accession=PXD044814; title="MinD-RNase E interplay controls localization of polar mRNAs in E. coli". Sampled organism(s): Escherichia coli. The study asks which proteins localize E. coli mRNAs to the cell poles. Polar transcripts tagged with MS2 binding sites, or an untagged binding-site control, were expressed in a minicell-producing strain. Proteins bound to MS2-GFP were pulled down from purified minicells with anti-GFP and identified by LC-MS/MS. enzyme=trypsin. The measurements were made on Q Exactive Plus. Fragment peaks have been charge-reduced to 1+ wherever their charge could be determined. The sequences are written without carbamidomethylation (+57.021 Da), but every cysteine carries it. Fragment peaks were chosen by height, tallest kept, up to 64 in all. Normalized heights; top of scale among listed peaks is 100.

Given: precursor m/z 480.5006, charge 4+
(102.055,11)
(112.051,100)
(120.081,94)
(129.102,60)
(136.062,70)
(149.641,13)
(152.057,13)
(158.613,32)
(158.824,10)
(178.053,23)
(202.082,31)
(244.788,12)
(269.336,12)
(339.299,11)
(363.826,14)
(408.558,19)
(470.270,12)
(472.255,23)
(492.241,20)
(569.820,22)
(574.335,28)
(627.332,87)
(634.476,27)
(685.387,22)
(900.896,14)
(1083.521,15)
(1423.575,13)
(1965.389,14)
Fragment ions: y9++ at 470.270, y11++ +AQ at 569.820, y12++ +D at 627.332, imm F at 120.081
Peptide matches:
1) KTGMTFDAQPGRKPGISQ (60%)
Measured neutral mass: 1917.973 Da